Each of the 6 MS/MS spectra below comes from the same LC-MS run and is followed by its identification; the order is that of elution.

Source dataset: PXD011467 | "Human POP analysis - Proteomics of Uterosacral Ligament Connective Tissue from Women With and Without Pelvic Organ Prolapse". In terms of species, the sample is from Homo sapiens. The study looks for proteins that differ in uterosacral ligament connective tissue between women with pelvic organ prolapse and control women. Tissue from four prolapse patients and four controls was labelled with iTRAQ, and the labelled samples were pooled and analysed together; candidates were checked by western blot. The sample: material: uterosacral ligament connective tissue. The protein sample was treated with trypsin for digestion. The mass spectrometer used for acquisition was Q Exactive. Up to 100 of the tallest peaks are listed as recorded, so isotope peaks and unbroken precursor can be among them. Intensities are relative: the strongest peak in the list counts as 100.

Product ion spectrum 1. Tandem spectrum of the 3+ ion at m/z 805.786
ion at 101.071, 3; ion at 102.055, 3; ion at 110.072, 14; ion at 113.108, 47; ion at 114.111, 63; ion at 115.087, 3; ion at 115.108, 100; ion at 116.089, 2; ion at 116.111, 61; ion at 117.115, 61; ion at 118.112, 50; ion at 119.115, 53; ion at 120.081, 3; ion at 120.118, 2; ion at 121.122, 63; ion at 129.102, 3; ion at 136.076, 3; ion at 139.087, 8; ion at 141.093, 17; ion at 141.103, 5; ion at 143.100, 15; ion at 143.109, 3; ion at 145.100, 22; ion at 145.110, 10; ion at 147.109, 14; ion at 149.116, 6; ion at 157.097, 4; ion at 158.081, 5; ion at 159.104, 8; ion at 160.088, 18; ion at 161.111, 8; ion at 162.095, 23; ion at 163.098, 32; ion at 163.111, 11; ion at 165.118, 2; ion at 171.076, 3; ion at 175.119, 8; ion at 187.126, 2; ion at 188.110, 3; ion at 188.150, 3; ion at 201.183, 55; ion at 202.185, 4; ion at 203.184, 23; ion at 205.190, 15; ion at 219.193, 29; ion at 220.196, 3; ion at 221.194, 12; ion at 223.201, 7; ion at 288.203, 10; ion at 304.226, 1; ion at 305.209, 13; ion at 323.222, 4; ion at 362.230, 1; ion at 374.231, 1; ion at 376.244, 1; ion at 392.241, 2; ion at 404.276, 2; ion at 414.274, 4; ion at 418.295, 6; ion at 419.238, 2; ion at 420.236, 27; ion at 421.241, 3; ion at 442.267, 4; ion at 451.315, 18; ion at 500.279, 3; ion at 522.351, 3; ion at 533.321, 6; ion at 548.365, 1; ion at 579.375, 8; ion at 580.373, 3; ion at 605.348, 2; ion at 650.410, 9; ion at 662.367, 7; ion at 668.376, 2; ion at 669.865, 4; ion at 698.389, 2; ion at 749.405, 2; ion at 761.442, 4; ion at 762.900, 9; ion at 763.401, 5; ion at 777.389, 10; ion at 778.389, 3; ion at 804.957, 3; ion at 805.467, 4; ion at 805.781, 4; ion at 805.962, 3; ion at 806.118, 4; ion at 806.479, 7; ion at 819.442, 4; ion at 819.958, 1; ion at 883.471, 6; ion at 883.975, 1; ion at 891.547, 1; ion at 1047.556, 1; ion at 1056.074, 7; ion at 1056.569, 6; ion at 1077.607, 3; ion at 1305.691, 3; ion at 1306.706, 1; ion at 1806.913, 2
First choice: (itraq8)-DLEDK(itraq8)EGEIQAGAK(itraq8) [confident]
Chemical formula: C83[13C]21H175N26[15N]3O35 | Theoretical neutral mass: 2414.3421 Da | Bond coverage: 13 of 13 | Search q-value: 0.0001 | Stretches of unproven order: none
Marked peaks:
* 115.108 = tag reporter
* 114.111 = tag reporter
* 121.122 = tag reporter
* 117.115 = tag reporter
* 116.111 = tag reporter
* 119.115 = tag reporter
* 118.112 = tag reporter
* 113.108 = tag reporter
* 420.236 = b(1)
* 451.315 = y(1)
* 305.209 = cleaved tag
* 777.389 = b(4)
* 762.900 = b(8)++
* 650.410 = y(4)
* 579.375 = y(3)
* 662.367 = b(3)
* 883.471 = b(10)++
* 533.321 = b(2)
* 763.401 = b(8)++ isotope
* 806.118 = precursor+++ isotope
* 669.865 = b(6)++
* 819.442 = b(9)++
* 761.442 = y(5)-NH3
* 805.781 = precursor+++
* 778.389 = b(4) isotope
* 101.071 = imm(Q)
* 522.351 = y(2)
* 421.241 = b(1) isotope
* 1077.607 = y(8)
* 102.055 = imm(E)
* 392.241 = a(1)
* 698.389 = b(7)++
* 605.348 = b(5)++
* 120.118 = tag reporter
* 891.547 = y(6)
* 883.975 = b(10)++ isotope

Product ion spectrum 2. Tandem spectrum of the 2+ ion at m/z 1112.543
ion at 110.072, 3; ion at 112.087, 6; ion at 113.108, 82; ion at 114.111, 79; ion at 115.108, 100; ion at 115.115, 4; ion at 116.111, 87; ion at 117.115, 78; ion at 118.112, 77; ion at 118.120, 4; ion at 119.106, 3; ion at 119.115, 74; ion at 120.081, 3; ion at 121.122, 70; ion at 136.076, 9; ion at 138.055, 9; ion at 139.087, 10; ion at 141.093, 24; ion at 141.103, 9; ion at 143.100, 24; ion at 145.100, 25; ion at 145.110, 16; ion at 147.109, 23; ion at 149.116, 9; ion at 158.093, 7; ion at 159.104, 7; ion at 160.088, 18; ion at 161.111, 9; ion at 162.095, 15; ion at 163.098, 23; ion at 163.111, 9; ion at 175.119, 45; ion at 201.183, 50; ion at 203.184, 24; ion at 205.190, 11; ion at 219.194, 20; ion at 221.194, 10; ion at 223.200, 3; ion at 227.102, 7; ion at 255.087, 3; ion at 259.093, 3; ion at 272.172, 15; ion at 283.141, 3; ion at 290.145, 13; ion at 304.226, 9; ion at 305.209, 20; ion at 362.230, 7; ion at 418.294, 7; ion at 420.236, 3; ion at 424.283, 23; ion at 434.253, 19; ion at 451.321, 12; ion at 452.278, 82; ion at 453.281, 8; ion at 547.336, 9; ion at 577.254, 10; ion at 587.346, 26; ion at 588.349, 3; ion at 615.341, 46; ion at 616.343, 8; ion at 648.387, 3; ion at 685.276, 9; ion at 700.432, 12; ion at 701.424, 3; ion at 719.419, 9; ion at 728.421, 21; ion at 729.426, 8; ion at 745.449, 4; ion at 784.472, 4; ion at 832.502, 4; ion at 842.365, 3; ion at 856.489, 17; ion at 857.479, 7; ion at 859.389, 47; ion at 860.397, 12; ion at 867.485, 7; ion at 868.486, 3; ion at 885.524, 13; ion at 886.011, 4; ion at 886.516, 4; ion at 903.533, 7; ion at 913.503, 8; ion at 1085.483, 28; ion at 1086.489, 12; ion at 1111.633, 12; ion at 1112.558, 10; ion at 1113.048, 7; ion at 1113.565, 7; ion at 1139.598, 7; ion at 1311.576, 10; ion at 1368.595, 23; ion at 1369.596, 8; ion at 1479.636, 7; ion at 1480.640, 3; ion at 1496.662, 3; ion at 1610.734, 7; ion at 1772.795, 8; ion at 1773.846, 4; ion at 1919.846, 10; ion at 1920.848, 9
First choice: (itraq8)-FYLQGPEPEPGQGTEDR [confident]
Chemical formula: C91[13C]7H146N25[15N]O33 | Theoretical neutral mass: 2223.0751 Da | Bond coverage: 10 of 16 | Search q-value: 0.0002 | Stretches of unproven order: P6-E7, P8-E9, P10-Q12, G13-E15
Marked peaks:
* 115.108 = tag reporter
* 116.111 = tag reporter
* 113.108 = tag reporter
* 452.278 = b(1)
* 114.111 = tag reporter
* 117.115 = tag reporter
* 118.112 = tag reporter
* 119.115 = tag reporter
* 121.122 = tag reporter
* 859.389 = y(8)
* 615.341 = b(2)
* 175.119 = y(1)
* 1085.483 = y(10)
* 587.346 = a(2)
* 424.283 = a(1)
* 1368.595 = y(13)
* 728.421 = b(3)
* 305.209 = cleaved tag
* 856.489 = b(4)
* 290.145 = y(2)
* 700.432 = a(3)
* 860.397 = y(8) isotope
* 1086.489 = y(10) isotope
* 1311.576 = y(12)
* 577.254 = y(5)
* 136.076 = imm(Y)
* 453.281 = b(1) isotope
* 616.343 = b(2) isotope
* 1369.596 = y(13) isotope
* 729.426 = b(3) isotope
* 1772.795 = y(16)
* 913.503 = b(5)
* 158.093 = y(1)-NH3
* 1479.636 = y(14)-NH3
* 227.102 = int PE
* 1139.598 = b(7)
* 112.087 = imm(R-NH3)
* 115.115 = tag reporter
* 118.120 = tag reporter
* 588.349 = a(2) isotope
* 283.141 = int QGP
* 1480.640 = y(14)-NH3 isotope
* 119.106 = tag reporter
* 842.365 = y(8)-NH3
* 1496.662 = y(14)

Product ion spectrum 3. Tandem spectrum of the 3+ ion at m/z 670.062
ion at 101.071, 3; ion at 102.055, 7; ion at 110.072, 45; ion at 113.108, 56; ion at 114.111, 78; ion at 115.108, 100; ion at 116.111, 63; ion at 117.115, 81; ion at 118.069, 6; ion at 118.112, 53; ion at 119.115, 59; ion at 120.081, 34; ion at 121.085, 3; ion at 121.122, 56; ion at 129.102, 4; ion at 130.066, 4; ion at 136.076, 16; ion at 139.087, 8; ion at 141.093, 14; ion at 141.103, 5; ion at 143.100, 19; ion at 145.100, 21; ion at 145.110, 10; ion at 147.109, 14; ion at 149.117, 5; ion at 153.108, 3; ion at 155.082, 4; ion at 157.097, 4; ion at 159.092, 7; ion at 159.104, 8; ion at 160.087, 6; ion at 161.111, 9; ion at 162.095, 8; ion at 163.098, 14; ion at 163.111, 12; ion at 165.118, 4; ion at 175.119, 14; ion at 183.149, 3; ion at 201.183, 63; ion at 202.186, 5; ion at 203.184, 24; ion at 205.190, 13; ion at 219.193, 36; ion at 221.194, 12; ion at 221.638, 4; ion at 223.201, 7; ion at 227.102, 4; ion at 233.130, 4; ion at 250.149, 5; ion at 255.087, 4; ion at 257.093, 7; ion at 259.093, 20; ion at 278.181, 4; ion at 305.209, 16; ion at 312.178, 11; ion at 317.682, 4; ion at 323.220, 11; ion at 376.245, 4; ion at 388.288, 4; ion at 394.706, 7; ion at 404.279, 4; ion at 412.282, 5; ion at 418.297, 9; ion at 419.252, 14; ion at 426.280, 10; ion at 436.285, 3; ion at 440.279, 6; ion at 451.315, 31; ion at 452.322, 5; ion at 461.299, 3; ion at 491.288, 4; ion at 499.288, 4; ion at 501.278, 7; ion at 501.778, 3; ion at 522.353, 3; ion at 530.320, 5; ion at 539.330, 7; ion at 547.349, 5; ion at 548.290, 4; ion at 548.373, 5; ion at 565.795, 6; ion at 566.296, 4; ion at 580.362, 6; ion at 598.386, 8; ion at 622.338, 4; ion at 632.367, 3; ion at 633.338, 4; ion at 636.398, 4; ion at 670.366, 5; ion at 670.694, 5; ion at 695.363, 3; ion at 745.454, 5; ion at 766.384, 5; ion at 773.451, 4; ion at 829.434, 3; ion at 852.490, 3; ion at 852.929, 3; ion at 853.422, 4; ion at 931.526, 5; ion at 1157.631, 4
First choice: (itraq8)-NK(itraq8)PEWFFK(itraq8) [fairly confident]
Chemical formula: C76[13C]21H146N21[15N]3O21 | Theoretical neutral mass: 2007.1710 Da | Bond coverage: 6 of 7 | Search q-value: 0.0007 | Stretches of unproven order: P3-E4
Marked peaks:
* 115.108 = tag reporter
* 117.115 = tag reporter
* 114.111 = tag reporter
* 116.111 = tag reporter
* 119.115 = tag reporter
* 121.122 = tag reporter
* 113.108 = tag reporter
* 118.112 = tag reporter
* 451.315 = y(1)
* 419.252 = b(1)
* 426.280 = b(2)++
* 598.386 = y(2)
* 159.092 = imm(W)
* 102.055 = imm(E)
* 539.330 = b(4)++
* 530.320 = b(4)-H2O++
* 745.454 = y(3)
* 452.322 = y(1) isotope
* 931.526 = y(4)
* 1157.631 = y(6)
* 632.367 = b(5)++

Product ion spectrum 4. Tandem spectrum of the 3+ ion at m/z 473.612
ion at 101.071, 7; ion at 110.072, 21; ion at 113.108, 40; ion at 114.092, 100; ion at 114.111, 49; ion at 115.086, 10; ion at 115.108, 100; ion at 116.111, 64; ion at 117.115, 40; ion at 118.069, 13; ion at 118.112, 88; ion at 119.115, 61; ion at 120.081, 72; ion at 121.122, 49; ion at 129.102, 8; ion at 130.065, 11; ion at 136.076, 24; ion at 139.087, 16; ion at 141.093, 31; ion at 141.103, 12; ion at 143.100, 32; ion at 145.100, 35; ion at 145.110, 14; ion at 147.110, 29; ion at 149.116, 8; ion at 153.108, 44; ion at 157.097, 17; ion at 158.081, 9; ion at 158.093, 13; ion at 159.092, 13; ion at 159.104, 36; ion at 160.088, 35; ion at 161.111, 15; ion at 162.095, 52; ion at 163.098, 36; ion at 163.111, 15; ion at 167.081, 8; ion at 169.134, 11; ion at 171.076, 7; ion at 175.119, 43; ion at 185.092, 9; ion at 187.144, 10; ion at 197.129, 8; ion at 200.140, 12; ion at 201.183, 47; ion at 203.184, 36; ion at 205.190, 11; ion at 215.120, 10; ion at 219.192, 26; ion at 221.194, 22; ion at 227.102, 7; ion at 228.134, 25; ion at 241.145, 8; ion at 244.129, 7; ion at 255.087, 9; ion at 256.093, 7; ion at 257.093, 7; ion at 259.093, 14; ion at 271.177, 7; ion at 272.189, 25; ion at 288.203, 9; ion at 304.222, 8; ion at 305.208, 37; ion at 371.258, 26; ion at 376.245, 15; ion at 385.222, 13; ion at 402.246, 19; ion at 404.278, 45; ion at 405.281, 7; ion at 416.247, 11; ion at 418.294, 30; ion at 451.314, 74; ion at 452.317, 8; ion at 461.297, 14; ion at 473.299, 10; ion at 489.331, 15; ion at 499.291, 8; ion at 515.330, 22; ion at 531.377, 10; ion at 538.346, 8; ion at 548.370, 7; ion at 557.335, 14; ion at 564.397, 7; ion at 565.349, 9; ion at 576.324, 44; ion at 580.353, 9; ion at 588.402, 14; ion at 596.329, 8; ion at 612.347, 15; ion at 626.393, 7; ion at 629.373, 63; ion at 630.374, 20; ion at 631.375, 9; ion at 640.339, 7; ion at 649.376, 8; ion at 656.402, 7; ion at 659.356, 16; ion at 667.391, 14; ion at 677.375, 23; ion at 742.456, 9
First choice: (itraq8)-VGDTLNLNLR [confident]
Chemical formula: C54[13C]7H107N18[15N]O19 | Theoretical neutral mass: 1417.8196 Da | Bond coverage: 9 of 9 | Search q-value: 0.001 | Stretches of unproven order: none
Marked peaks:
* 115.108 = tag reporter
* 118.112 = tag reporter
* 116.111 = tag reporter
* 629.373 = y(5)
* 119.115 = tag reporter
* 114.111 = tag reporter
* 121.122 = tag reporter
* 404.278 = b(1)
* 576.324 = b(3)
* 175.119 = y(1)
* 113.108 = tag reporter
* 117.115 = tag reporter
* 677.375 = b(4)
* 515.330 = y(4)
* 630.374 = y(5) isotope
* 402.246 = y(3)
* 659.356 = b(4)-H2O
* 612.347 = y(5)-NH3
* 461.297 = b(2)
* 158.093 = y(1)-NH3
* 385.222 = y(3)-NH3
* 742.456 = y(6)
* 631.375 = y(5) 2nd isotope
* 288.203 = y(2)
* 271.177 = y(2)-NH3
* 405.281 = b(1) isotope

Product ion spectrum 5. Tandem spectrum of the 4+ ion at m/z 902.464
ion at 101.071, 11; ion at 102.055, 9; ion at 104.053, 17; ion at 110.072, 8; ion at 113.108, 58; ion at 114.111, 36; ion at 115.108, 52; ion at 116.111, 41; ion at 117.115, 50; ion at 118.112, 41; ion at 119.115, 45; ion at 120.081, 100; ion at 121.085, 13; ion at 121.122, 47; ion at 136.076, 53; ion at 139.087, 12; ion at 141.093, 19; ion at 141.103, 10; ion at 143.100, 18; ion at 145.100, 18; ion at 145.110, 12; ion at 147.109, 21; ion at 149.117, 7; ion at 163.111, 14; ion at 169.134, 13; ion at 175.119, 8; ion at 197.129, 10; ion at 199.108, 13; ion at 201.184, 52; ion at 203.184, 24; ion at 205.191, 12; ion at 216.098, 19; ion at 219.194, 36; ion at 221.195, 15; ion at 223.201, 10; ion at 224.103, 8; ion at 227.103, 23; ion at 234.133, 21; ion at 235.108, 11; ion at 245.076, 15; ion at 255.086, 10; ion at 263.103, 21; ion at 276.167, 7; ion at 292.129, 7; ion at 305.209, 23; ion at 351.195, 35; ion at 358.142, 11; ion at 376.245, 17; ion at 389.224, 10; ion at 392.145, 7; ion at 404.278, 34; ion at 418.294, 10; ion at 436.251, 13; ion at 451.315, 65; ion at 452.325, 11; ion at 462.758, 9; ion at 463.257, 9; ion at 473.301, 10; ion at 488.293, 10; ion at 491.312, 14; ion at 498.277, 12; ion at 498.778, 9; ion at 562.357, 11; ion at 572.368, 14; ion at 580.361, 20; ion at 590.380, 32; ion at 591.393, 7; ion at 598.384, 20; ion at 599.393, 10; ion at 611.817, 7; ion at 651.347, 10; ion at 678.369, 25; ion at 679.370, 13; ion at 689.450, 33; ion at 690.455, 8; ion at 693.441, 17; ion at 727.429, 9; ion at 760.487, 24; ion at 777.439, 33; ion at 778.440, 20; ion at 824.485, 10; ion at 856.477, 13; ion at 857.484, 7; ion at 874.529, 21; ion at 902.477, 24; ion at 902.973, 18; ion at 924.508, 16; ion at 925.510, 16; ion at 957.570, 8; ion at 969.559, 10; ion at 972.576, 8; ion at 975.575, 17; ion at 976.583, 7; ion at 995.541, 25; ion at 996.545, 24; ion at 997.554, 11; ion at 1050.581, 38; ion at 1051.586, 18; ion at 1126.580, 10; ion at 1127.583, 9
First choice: (itraq8)-VSVVANTPSGPVEAFDFDEYQPEMLEK(itraq8) [fairly confident]
Chemical formula: C148[13C]14H248N36[15N]2O52S | Theoretical neutral mass: 3605.8061 Da | Bond coverage: 12 of 26 | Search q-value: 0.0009 | Stretches of unproven order: P8-Q21, P22-E23
Marked peaks:
* 451.315 = y(1)
* 113.108 = tag reporter
* 136.076 = imm(Y)
* 115.108 = tag reporter
* 117.115 = tag reporter
* 121.122 = tag reporter
* 119.115 = tag reporter
* 116.111 = tag reporter
* 118.112 = tag reporter
* 1050.581 = y(6)
* 114.111 = tag reporter
* 404.278 = b(1)
* 689.450 = b(4)
* 590.380 = b(3)
* 760.487 = b(5)
* 305.209 = cleaved tag
* 874.529 = b(6)
* 580.361 = y(2)
* 1051.586 = y(6) isotope
* 693.441 = y(3)
* 104.053 = imm(M)
* 975.575 = b(7)
* 572.368 = b(3)-H2O
* 491.312 = b(2)
* 358.142 = int PEM
* 101.071 = imm(Q)
* 562.357 = y(2)-H2O
* 824.485 = y(4)
* 473.301 = b(2)-H2O
* 102.055 = imm(E)
* 690.455 = b(4) isotope
* 957.570 = b(7)-H2O
* 392.145 = int FDE
* 976.583 = b(7) isotope

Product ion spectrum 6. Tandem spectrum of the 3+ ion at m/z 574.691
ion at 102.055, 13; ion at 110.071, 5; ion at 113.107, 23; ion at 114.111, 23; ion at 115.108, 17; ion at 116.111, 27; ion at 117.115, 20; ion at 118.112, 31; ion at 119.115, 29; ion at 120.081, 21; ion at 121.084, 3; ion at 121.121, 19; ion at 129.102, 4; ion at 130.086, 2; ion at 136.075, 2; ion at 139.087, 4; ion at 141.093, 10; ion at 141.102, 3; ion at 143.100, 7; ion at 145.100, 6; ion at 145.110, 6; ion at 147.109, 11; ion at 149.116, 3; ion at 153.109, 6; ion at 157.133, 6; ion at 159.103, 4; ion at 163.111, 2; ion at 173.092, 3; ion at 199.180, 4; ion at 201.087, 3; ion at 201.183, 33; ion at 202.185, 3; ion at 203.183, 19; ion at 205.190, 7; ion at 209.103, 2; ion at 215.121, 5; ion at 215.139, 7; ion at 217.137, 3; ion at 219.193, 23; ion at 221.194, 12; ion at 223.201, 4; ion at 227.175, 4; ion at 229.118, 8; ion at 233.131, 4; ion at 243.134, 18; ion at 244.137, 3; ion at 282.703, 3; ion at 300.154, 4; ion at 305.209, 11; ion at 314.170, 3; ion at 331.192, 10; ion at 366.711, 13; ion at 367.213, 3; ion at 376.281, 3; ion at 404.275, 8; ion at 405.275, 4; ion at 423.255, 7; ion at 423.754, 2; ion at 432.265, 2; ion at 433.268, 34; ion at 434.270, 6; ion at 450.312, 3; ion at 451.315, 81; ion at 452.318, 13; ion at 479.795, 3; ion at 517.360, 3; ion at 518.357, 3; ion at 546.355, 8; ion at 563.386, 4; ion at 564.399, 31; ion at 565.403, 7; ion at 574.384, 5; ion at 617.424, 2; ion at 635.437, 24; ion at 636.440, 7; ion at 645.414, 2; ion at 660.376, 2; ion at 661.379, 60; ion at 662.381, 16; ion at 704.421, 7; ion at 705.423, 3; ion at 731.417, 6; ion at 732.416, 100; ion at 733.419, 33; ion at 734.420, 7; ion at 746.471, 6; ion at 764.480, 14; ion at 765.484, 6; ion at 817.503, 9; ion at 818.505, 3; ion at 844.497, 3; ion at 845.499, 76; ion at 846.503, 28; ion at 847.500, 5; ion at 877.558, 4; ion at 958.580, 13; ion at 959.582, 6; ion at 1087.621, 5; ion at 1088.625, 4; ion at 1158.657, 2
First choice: (itraq8)-QLDALLEALK(itraq8) [confident]
Chemical formula: C64[13C]14H136N18[15N]2O22 | Theoretical neutral mass: 1721.0548 Da | Bond coverage: 9 of 9 | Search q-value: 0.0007 | Stretches of unproven order: none
Marked peaks:
* 732.416 = b(4)
* 451.315 = y(1)
* 845.499 = b(5)
* 661.379 = b(3)
* 433.268 = b(1)
* 733.419 = b(4) isotope
* 564.399 = y(2)
* 118.112 = tag reporter
* 119.115 = tag reporter
* 846.503 = b(5) isotope
* 116.111 = tag reporter
* 635.437 = y(3)
* 113.107 = tag reporter
* 114.111 = tag reporter
* 117.115 = tag reporter
* 121.121 = tag reporter
* 243.134 = int LE
* 115.108 = tag reporter
* 662.381 = b(3) isotope
* 764.480 = y(4)
* 452.318 = y(1) isotope
* 102.055 = imm(E)
* 958.580 = b(6)
* 305.209 = cleaved tag
* 817.503 = a(5)
* 229.118 = int LD
* 546.355 = b(2)
* 215.139 = int LE-CO
* 704.421 = a(4)
* 734.420 = b(4) 2nd isotope
* 636.440 = y(3) isotope
* 565.403 = y(2) isotope
* 746.471 = y(4)-H2O
* 434.270 = b(1) isotope
* 959.582 = b(6) isotope
* 765.484 = y(4) isotope
* 847.500 = b(5) 2nd isotope
* 1087.621 = b(7)
* 199.180 = int LL-CO
* 300.154 = int LDA
* 877.558 = y(5)
* 1088.625 = b(7) isotope
* 227.175 = int LL
* 282.703 = y(2)++
* 818.505 = a(5) isotope
* 201.087 = int EA
* 173.092 = int EA-CO
* 314.170 = int LEA
* 244.137 = int LE isotope
* 705.423 = a(4) isotope
* 518.357 = a(2)
* 617.424 = y(3)-H2O
* 1158.657 = b(8)